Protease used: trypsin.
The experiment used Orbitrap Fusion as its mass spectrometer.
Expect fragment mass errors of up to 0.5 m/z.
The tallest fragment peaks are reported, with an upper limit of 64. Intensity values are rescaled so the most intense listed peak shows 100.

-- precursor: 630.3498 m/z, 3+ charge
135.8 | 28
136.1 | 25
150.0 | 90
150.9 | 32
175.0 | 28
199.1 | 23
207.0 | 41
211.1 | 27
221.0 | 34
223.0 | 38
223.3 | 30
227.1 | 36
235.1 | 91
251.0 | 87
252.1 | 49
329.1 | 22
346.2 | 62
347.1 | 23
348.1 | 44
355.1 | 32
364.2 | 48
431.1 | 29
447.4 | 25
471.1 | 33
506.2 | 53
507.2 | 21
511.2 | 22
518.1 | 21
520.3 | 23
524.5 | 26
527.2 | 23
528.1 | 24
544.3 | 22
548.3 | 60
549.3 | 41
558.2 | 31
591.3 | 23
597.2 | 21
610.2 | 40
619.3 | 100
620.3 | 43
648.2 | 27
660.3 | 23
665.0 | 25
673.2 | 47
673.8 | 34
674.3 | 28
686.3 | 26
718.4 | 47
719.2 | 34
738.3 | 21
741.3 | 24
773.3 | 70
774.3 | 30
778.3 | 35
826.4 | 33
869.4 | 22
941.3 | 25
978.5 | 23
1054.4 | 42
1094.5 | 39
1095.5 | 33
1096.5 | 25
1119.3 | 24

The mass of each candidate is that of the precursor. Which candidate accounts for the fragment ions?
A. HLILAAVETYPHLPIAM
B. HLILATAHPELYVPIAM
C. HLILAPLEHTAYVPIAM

Candidate A: HLILAAVETYPHLPIAM. Series b and y, matched ions: 13 for A, 7 for B and 7 for C.

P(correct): 0.99
Assignments:
619.3,b6
150.0,y1
251.0,b2
548.3,b5
364.2,b3
673.2,b12^2+
718.4,b7
620.3,b6 isotope
223.0,a2
778.3,y7
221.0,y2
471.1,y8^2+
431.1,y4
941.3,y8
520.3,a5
544.3,y5